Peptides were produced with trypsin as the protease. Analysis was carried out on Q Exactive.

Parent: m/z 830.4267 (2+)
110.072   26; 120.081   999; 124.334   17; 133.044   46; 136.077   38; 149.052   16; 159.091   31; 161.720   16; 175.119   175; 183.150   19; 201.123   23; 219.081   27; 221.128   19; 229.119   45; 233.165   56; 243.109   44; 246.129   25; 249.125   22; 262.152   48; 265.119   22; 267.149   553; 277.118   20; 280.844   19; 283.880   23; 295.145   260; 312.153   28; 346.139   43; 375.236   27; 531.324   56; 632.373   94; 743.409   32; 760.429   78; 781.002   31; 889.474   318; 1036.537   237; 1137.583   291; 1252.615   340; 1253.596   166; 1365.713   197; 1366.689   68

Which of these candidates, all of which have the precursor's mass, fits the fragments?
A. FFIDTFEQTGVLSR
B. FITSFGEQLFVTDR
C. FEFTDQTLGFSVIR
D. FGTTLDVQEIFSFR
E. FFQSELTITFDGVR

FFIDTFEQTGVLSR, candidate A. The b and y ions that match come to 12 for A, 1 for B, 2 for C, 1 for D and 3 for E.

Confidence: 99%
Labelled peaks:
* 175.119 = y1
* 262.152 = y2
* 375.236 = y3
* 531.324 = y5
* 632.373 = y6
* 760.429 = y7
* 889.474 = y8
* 1036.537 = y9
* 1137.583 = y10
* 1252.615 = y11
* 1365.713 = y12
* 295.145 = b2
* 743.409 = y7-NH3
* 267.149 = a2
* 201.123 = int LS
* 221.128 = int TF-CO
* 229.119 = int ID
* 249.125 = int TF
* 277.118 = int FE
* 120.081 = imm F